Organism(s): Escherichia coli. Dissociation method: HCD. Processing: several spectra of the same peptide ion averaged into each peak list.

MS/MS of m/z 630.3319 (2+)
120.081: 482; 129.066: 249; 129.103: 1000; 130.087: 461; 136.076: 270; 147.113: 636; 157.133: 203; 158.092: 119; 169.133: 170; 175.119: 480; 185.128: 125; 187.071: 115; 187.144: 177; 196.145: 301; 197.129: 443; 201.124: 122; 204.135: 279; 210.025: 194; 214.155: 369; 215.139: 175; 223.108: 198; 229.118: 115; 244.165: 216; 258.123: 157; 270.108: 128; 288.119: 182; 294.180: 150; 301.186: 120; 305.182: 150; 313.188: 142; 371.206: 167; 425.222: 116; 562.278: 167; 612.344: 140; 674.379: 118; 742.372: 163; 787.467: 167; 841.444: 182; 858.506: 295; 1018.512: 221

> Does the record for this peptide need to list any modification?
No, none.

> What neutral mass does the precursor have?
1258.649 Da, where the mass equals 2 times (m/z − 1.00728).

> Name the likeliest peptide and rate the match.
1. QINTLQHMFK: 99%

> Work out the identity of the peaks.
y1 = 147.113 | y2 = 294.180 | y3 = 425.222 | y4 = 562.278 | y8 = 1018.512 | y1-H2O = 129.103 | y1-NH3 = 130.087 | a2 = 214.155 | F immonium = 120.081

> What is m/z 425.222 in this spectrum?
The signal at m/z 425.222 is annotated y3: the last 3 residues (MFK), charge 1+.

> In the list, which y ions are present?
y1, y2, y3, y4 and y8.